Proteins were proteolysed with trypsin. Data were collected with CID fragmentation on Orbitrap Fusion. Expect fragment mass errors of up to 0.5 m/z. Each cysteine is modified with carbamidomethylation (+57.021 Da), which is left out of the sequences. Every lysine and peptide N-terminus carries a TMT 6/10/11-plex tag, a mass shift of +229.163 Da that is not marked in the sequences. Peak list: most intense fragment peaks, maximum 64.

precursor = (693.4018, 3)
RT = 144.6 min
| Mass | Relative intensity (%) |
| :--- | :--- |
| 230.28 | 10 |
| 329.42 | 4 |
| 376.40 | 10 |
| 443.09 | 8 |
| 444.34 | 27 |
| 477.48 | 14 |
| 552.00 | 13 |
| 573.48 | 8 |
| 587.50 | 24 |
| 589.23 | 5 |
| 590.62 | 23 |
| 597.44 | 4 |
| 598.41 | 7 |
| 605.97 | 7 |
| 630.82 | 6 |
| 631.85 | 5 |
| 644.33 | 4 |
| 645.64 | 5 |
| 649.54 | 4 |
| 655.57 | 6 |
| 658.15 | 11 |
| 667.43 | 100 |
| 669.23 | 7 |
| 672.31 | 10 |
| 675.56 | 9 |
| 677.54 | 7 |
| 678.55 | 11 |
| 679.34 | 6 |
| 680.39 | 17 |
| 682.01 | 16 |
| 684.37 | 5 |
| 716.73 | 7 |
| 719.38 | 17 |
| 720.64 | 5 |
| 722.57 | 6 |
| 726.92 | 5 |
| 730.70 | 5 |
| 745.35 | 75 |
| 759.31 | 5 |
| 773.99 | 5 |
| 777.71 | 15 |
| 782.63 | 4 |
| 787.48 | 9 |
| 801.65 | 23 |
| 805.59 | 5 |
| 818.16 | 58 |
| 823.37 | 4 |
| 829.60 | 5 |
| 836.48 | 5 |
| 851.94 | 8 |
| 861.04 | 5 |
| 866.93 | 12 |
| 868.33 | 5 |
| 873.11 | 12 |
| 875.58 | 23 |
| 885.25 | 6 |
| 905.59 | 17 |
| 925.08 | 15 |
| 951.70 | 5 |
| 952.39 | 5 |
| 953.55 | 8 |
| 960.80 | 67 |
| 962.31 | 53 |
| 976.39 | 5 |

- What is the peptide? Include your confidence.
    VDWDKAWEITK (confidence 99%)

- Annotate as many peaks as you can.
  y1 376.40; y2 477.48; y3 590.62; y4 719.38; y5 905.59; y7++ 667.43; y9++ 818.16; y10++ 875.58; b1 329.42; b2 444.34; b5++ 552.00; b6++ 587.50; b7++ 680.39; b9++ 801.65; b10++ 851.94; y3-NH3 573.48; b4 or b8++ 745.35

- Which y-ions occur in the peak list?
  y1, y2, y3, y4, y5, y7, y9 and y10.